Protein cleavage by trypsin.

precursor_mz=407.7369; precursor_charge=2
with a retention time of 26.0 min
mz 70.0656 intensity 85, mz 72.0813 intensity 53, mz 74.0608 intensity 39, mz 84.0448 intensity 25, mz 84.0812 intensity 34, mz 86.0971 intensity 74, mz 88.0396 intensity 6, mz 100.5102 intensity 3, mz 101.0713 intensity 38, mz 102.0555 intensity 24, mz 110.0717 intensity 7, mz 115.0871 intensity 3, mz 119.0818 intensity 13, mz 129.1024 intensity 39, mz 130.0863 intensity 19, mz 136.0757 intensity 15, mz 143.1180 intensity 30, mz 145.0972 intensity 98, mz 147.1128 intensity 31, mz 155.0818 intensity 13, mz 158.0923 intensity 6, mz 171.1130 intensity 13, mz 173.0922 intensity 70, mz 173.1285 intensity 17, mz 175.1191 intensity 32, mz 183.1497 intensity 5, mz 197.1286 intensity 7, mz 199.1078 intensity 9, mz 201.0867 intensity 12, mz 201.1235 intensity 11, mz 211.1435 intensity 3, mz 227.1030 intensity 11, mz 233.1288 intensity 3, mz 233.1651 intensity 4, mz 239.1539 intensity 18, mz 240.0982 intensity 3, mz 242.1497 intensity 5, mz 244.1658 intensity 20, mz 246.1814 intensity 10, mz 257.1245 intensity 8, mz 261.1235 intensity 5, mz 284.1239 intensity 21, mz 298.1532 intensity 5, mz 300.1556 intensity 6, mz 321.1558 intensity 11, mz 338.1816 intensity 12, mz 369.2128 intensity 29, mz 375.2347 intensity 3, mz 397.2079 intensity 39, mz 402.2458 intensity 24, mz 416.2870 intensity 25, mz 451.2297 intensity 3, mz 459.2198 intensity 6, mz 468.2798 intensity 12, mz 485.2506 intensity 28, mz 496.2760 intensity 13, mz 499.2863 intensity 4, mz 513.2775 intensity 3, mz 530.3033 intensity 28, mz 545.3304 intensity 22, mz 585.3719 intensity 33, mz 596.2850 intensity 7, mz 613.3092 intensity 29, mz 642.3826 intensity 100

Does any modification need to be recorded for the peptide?
The answer is no.

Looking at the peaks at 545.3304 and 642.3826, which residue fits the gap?
They sit 97.0522 apart, and that matches proline (P) (residue mass 97.0528).

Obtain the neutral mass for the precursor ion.
813.459 Da = 2 × (m/z − 1.00728).

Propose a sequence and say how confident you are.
{"TAPEGLVK": "near certain, 99%"}

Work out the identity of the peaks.
immonium P (70.0656) | immonium V (72.0813) | a1 (74.0608) | immonium E-H2O (84.0448) | immonium K-NH3 (84.0812) | immonium L/I (86.0971) | immonium E (102.0555) | y1-H2O (129.1024) | y1-NH3 (130.0863) | int. GL-CO (143.1180) | a2 (145.0972) | y1 (147.1128) | b2-H2O (155.0818) | int. GL (171.1130) | b2 (173.0922) | int. PE-CO (199.1078) | int. PE (227.1030) | a3 (242.1497) | y2 (246.1814) | int. PEG (284.1239) | int. EGL (300.1556) | int. PEGL (397.2079) | y4 (416.2870) | int. PEGLV (496.2760) | y5 (545.3304) | y6 (642.3826)

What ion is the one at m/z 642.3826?
The signal at m/z 642.3826 is annotated y6: the last 6 residues (PEGLVK), charge 1+.

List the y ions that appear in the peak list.
y1, y2, y4, y5 and y6.